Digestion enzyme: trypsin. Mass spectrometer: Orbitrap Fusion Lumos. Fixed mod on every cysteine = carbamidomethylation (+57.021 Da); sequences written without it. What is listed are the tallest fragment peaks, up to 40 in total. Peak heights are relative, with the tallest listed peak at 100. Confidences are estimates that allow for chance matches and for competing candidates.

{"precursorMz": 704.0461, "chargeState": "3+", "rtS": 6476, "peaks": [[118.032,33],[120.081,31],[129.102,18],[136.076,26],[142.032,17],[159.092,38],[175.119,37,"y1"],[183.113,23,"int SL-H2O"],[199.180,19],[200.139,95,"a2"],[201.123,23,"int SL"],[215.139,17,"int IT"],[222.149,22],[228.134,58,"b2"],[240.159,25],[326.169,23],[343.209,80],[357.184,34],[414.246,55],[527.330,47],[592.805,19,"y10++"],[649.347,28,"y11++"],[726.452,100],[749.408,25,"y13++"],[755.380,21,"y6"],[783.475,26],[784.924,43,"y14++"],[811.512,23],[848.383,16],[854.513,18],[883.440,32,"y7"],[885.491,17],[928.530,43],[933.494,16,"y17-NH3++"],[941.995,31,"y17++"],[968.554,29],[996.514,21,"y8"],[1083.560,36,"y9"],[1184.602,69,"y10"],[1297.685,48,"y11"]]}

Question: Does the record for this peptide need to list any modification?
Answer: No, none.

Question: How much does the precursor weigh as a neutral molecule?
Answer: With 1.00728 as the proton mass, (m/z − 1.00728) × 3 = 2109.116 Da.

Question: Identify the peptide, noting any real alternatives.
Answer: NLNSLASIITSLQNHSIER
How sure: 0.99